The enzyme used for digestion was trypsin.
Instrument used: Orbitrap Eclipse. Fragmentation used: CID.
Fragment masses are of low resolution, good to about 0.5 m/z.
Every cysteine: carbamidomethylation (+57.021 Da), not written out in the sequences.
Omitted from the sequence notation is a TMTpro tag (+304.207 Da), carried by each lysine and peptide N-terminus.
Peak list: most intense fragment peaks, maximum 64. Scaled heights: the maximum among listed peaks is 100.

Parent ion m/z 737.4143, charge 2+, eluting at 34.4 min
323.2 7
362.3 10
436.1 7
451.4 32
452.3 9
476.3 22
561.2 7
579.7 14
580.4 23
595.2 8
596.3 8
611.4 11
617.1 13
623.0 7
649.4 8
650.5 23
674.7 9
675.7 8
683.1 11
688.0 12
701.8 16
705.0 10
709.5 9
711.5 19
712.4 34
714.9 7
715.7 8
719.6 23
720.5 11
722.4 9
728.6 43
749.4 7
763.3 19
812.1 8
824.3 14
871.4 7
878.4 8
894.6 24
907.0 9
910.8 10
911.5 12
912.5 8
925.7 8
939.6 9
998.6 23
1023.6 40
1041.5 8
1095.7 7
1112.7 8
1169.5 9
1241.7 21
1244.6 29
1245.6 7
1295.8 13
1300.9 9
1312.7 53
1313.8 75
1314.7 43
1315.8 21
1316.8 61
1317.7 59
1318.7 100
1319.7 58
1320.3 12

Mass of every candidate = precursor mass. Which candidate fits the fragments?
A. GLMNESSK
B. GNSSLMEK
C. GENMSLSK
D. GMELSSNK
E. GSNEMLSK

B, namely GNSSLMEK. Per candidate, the matched b and y ions number 5 for A, 13 for B, 4 for C, 4 for D and 5 for E.

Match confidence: 99%
Peak assignments: prec-H2O(2+) at 728.6, b7 at 1023.6, y1 at 451.4, b6 or y5-NH3 at 894.6, y2 at 580.4, y6 at 998.6, b2 at 476.3, y3 at 711.5, y5 at 911.5, b1 at 362.3, y1 13C at 452.3, y7 at 1112.7, y5 13C at 912.5, y7-NH3 at 1095.7